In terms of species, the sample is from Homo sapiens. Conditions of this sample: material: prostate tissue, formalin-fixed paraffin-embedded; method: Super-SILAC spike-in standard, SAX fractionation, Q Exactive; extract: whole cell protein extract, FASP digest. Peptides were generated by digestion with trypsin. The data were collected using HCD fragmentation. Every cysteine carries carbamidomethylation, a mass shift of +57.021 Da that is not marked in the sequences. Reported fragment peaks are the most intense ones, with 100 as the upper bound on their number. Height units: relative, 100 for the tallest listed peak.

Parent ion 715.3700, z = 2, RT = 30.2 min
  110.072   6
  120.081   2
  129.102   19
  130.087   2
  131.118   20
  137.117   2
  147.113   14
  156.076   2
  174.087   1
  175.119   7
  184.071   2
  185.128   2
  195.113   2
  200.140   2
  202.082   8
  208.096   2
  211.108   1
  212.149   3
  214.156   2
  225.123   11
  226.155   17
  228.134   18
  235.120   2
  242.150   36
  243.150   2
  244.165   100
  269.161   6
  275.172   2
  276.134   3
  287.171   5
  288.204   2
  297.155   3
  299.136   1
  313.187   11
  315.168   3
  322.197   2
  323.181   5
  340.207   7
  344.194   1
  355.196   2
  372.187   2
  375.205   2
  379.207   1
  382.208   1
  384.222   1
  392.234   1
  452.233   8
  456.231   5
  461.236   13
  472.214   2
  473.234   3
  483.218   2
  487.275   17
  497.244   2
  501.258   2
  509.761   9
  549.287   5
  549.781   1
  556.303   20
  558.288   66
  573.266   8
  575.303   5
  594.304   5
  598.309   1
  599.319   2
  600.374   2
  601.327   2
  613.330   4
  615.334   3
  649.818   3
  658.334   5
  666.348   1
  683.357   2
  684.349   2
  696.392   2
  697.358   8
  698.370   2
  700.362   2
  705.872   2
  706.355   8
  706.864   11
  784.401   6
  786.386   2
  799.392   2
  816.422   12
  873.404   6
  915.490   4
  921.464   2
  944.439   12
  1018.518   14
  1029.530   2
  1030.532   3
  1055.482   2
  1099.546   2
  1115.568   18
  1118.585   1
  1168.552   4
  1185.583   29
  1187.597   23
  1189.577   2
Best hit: LQASNVTNKNDPK isolated at M+1 - strong
Modified residues: none; Formula: C59H101N19O22; Monoisotopic mass: 1427.7369 Da; Matched intensity: 49%; Protein match: RNA-binding protein Raly (RALY, Q9UKM9); Position in protein: 5-17; Taxon: Homo sapiens; Precursor neutral mass: 1428.725 Da (M+1 peak); Stretches of unproven order: T7-N8, N10-D11
Fragment matches: 129.102 y1-18; 130.087 y1-17; 147.113 y1; 174.087 int(SN-28); 184.071 int(SN-18); 202.082 int(SN); 214.156 a2; 225.123 b2-17; 226.155 y2-18; 242.150 b2; 244.165 y2; 297.155 int(NVT-18); 313.187 b3; 315.168 int(NVT); 344.194 int(TNK); 372.187 int(ASNV); 382.208 b4-18; 472.214 int(NKND); 473.234 y4; 549.781 y10-18^2+; 594.304 y11^2+; 601.327 y5; 613.330 b6; 649.818 y12-17^2+; 658.334 y12^2+; 697.358 b7-17; 705.872 p-18^2+; 706.355 p-17^2+; 799.392 y7-17; 816.422 y7; 915.490 y8; 1029.530 y9; 1030.532 y9 isotope; 1099.546 y10-17; 1168.552 b11-17; 1185.583 b11; 1187.597 y11